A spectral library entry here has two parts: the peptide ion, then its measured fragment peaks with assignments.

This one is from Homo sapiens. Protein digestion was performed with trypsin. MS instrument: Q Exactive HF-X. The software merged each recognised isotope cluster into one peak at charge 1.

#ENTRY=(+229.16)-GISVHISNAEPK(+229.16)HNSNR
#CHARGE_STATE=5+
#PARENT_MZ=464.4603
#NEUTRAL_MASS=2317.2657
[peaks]
	102.0552 <9> imm(E)
	110.0716 <100> imm(H)
	157.0613 <3>
	158.0930 <3> y1-NH3
	175.1195 <16> y1
	187.1081 <4>
	202.0829 <6>
	213.0875 <5>
	215.6046 <9>
	223.1561 <8>
	230.1710 <38> whole tag
	248.1816 <16>
	249.6660 <4>
	273.1203 <4> int(SNA)
	297.6828 <3>
	358.2298 <17>
	376.1942 <7> y3
	376.2770 <6>
	386.2615 <17>
	400.2771 <7> b2
	429.3034 <7>
	443.2832 <10>
	455.3202 <4>
	457.2997 <24>
	469.2984 <4> b3-H2O
	473.2116 <3> y4-NH3
	475.3091 <3>
	487.3091 <26> b3
	490.2385 <15> y4
	543.3680 <3>
	558.3829 <12> a4
	566.3634 <15>
	586.3784 <36> b4
	594.3582 <11>
	627.2980 <11> y5
	657.4695 <3>
	723.4374 <39> b5
	806.4390 <4>
	836.5222 <4> b6
	905.5425 <6> b7-H2O
	924.5561 <4>
	928.5389 <8>
	984.5624 <6> y6
	1020.5892 <10>
	1038.6010 <10>
	1050.6595 <18>
	1064.5844 <5> y7-NH3
	1082.6115 <44>
	1109.6361 <11>
	1165.6859 <22>
	1262.7393 <21>
	1320.7435 <3>
	1346.8193 <9>
	1457.8500 <6>
	1475.8632 <22>
	1483.7704 <11>
	1542.9987 <7>
	1547.0198 <3>
	1574.9320 <21>
	1689.9598 <10>
	1699.1245 <24>
	1701.1285 <45>
	1776.9937 <8>
	1857.2506 <84>
How sure: 0.99